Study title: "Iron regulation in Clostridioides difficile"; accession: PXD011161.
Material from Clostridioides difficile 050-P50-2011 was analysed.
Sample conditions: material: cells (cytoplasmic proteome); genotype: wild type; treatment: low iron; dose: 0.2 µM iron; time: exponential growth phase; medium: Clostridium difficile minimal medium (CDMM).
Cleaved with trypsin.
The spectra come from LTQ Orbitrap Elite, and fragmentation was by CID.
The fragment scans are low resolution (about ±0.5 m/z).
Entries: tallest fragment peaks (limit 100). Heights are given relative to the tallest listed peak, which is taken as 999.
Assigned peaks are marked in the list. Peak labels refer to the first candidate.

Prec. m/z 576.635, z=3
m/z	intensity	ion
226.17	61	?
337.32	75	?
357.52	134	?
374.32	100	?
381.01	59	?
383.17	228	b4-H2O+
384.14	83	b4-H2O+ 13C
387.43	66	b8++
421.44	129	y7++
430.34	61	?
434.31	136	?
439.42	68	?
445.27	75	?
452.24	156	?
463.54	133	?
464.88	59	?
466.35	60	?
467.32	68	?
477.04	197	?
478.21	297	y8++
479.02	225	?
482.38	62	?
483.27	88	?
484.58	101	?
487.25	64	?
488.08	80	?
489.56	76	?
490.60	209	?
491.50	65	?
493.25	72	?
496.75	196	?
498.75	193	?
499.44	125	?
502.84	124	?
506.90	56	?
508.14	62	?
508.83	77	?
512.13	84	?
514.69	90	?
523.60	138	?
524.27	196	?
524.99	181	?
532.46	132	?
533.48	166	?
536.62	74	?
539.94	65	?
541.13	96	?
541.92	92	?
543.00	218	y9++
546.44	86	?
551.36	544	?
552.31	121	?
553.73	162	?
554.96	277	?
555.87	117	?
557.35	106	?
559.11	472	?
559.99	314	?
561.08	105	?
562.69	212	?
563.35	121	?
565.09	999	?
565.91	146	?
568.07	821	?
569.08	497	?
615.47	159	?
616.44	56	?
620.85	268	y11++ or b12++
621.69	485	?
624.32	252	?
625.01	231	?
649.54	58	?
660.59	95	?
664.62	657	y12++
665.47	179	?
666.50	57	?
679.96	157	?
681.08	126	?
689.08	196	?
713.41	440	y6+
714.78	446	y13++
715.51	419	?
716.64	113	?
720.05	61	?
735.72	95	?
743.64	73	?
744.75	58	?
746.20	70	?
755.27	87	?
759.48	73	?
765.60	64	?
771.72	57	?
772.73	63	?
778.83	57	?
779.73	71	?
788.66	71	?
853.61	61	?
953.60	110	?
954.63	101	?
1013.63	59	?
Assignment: EGITSVGENKPQELAR (99%)
Chemical formula: C72H122N22O27; Monoisotopic mass: 1726.8850 Da; Intensity explained: 17%; Cleavages seen: 6 of 15; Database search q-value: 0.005; Measured neutral mass: 1726.883 Da; Order taken from the database: E1-I3, S5-G7, P11-R16